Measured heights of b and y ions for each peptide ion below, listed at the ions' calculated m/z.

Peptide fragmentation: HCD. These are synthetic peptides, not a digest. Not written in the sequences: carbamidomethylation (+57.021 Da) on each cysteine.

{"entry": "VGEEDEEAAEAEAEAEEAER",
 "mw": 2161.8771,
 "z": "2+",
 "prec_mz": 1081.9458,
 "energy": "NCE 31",
 "ions": {"157.097": [1100, "b2"],"175.119": [2700, "y1"],"286.140": [1999, "b3"],"304.162": [1000, "y2"],"375.199": [2500, "y3"],"415.182": [1400, "b4"],"504.241": [2400, "y4"],"530.209": [2099, "b5"],"633.284": [1800, "y5"],"659.252": [900, "b6"],"704.321": [4799, "y6"],"788.294": [1000, "b7"],"833.364": [3200, "y7"],"859.332": [1300, "b8"],"904.401": [6601, "y8"],"930.369": [900, "b9"],"1033.443": [5400, "y9"],"1059.411": [700, "b10"],"1104.480": [8998, "y10"],"1130.448": [300, "b11"],"1233.523": [7597, "y11"],"1259.491": [200, "b12"],"1304.560": [9999, "y12"],"1375.597": [7499, "y13"],"1504.640": [3000, "y14"],"1633.682": [1200, "y15"],"1748.709": [1000, "y16"]}}

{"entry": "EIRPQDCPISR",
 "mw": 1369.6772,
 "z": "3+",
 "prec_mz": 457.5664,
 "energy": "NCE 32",
 "ions": {"175.119": [1000, "y1"],"236.648": [2099, "y4++"],"262.151": [1899, "y2"],"316.663": [200, "y5++"],"375.235": [2199, "y3"],"399.235": [300, "b3"],"472.288": [9999, "y4"],"564.783": [1400, "y9++"],"621.325": [300, "y10++"],"624.346": [200, "b5"],"632.318": [1000, "y5"],"739.373": [1100, "b6"],"747.345": [400, "y6"],"899.404": [200, "b7"]}}

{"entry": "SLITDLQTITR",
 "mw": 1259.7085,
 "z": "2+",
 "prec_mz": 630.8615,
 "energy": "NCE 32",
 "ions": {"175.119": [600, "y1"],"201.123": [6000, "b2"],"276.167": [800, "y2"],"314.207": [1100, "b3"],"389.251": [500, "y3"],"415.255": [600, "b4"],"474.261": [100, "y8++"],"490.298": [1899, "y4"],"530.282": [200, "b5"],"530.803": [100, "y9++"],"618.357": [2400, "y5"],"731.441": [3300, "y6"],"846.468": [3999, "y7"],"947.516": [9999, "y8"],"1060.600": [3401, "y9"]}}

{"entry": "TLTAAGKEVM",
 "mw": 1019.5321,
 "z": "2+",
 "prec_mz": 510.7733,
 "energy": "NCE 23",
 "ions": {"150.058": [3798, "y1"],"215.139": [4799, "b2"],"249.127": [400, "y2"],"316.187": [1300, "b3"],"386.714": [300, "b8++"],"387.224": [500, "b4"],"403.707": [1600, "y8++"],"458.261": [400, "b5"],"460.250": [200, "y9++"],"506.264": [200, "y4"],"563.286": [2099, "y5"],"634.323": [2900, "y6"],"705.360": [2500, "y7"],"772.420": [1700, "b8"],"806.408": [9999, "y8"],"871.488": [3000, "b9"]}}

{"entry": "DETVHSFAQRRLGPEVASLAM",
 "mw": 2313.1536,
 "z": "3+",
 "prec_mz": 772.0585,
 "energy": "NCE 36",
 "ions": {"150.058": [9999, "y1"],"221.095": [5400, "y2"],"245.077": [3200, "b2"],"334.180": [100, "y3"],"346.124": [2099, "b3"],"445.193": [200, "b4"],"582.252": [600, "b5"],"664.329": [200, "b11++"],"669.284": [300, "b6"],"720.871": [200, "b12++"],"823.446": [300, "y15++"],"862.429": [2900, "b15++"],"866.962": [1500, "y16++"],"935.491": [2400, "y17++"],"947.482": [2099, "b17++"],"985.025": [700, "y18++"],"990.998": [6201, "b18++"],"1035.549": [700, "y19++"],"1047.540": [2500, "b19++"],"1083.059": [1300, "b20++"]}}

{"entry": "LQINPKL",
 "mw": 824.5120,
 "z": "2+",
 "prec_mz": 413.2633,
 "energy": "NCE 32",
 "ions": {"132.102": [600, "y1"],"242.150": [4699, "b2"],"260.197": [2199, "y2"],"347.716": [700, "b6++"],"355.234": [300, "b3"],"357.250": [9999, "y3"],"469.277": [200, "b4"],"471.293": [2500, "y4"],"584.377": [2900, "y5"],"694.425": [800, "b6"],"712.435": [1800, "y6"]}}

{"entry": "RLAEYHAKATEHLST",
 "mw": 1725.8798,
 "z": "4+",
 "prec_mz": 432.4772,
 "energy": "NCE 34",
 "ions": {"120.066": [6699, "y1"],"207.098": [2300, "y2"],"270.192": [1500, "b2"],"319.838": [100, "y9+++"],"341.230": [2800, "b3"],"347.526": [200, "b9+++"],"385.701": [5600, "b6++"],"421.219": [1800, "b7++"],"457.241": [200, "y4"],"469.909": [9901, "b12+++"],"470.272": [9999, "b4"],"479.254": [400, "y9++"],"485.267": [1300, "b8++"],"507.604": [700, "b13+++"],"520.785": [1000, "b9++"],"536.615": [500, "b14+++"],"571.309": [600, "b10++"],"586.283": [100, "y5"],"633.336": [7499, "b5"],"635.831": [1899, "b11++"],"687.331": [200, "y6"],"704.360": [2800, "b12++"],"758.368": [200, "y7"],"770.394": [1200, "b6"],"841.432": [900, "b7"],"969.526": [100, "b8"],"1270.654": [200, "b11"]}}

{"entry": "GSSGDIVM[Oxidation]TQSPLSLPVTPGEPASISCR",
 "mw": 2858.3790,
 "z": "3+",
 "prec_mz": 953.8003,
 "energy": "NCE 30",
 "ions": {"175.119": [700, "y1"],"395.697": [1000, "y7++"],"404.141": [500, "b5"],"422.182": [800, "y3"],"517.225": [700, "b6"],"537.256": [2800, "y10++"],"587.780": [1600, "y11++"],"616.294": [600, "b7"],"622.298": [600, "y5"],"685.840": [1600, "y13++"],"693.335": [700, "y6"],"763.329": [400, "b8"],"790.388": [6801, "y7"],"864.377": [500, "b9"],"919.430": [700, "y8"],"976.452": [1400, "y9"],"1073.504": [9999, "y10"],"1079.467": [900, "b11"],"1174.552": [2900, "y11"],"1273.620": [900, "y12"],"1289.604": [400, "b13"],"1370.673": [4299, "y13"],"1489.720": [400, "b15"]}}